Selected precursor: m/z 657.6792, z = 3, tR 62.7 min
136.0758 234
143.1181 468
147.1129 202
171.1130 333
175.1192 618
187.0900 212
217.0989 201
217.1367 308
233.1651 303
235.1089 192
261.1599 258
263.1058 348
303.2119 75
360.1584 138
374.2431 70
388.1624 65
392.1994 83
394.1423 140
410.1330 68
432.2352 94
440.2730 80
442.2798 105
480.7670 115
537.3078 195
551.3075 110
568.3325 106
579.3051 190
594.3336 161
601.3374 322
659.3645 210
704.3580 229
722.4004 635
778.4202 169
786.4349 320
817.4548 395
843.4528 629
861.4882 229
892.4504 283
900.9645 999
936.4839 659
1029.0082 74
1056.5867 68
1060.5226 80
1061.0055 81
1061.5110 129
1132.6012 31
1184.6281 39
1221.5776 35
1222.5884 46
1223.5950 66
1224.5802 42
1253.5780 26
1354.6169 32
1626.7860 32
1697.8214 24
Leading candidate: VADNQELQLSNLLSRDR, 99%
Modifications: none; Precursor mass error: -1.2 ppm; Matched intensity: 50%; Bonds covered: 9 of 16; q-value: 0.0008; Organism: Mus musculus; Neutral mass: 1970.016 Da; Order not fixed by the main ion series: E6-L7, S10-D16
Interpreted peaks:
a2 143.1181
b2 171.1130
y1 175.1192
y8^2+ 480.7670
y9^2+ 537.3078
y10^2+ 601.3374
y12^2+ 722.4004
y13^2+ 786.4349
y14^2+ 843.4528
y15-NH3^2+ 892.4504
y15^2+ 900.9645
y16^2+ 936.4839
y9-NH3 1056.5867

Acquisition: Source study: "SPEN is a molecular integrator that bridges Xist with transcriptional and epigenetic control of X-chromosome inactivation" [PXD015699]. Derived from Mus musculus. Recorded for this sample: material: nuclear extract; extract: GFP-trap immunoprecipitate. Proteins were cut into peptides with trypsin. Which instrument and fragmentation? Q Exactive HF-X and HCD.